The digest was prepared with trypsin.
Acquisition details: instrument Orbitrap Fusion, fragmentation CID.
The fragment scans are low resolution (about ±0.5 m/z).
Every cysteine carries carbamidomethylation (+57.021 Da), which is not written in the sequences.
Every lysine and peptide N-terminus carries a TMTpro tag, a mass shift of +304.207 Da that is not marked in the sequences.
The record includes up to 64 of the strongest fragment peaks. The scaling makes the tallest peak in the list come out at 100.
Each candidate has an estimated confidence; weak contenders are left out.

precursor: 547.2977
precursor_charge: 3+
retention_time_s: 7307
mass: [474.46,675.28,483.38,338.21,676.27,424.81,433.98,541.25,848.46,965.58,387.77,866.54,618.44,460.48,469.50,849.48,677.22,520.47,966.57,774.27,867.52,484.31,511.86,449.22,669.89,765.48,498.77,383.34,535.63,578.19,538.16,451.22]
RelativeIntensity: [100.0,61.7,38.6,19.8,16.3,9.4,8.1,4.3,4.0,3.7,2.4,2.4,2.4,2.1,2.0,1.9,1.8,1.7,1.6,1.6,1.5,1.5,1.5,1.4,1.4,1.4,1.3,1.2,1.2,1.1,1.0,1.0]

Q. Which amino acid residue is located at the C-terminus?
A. Arginine, R.

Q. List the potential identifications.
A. VTIFTVPENCR, probability 0.99

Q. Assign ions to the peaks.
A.
- y_5, 675.28
- y_5(2+), 338.21
- y_6(2+), 387.77
- b_3, 618.44
- b_5, 866.54
- b_5(2+), 433.98
- b_6, 965.58
- b_6(2+), 483.38
- b_5-H2O, 848.46
- b_5-H2O(2+), 424.81
- b_6-H2O(2+), 474.46
- parent-H2O(3+), 541.25
- y_5+i, 676.27
- b_5-H2O+i, 849.48
- b_5+i, 867.52
- b_6+i, 966.57

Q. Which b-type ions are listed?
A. b3, b5 and b6.

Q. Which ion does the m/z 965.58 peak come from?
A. The signal at m/z 965.58 corresponds to b_6, namely the first 6 residues (VTIFTV), charge 1+.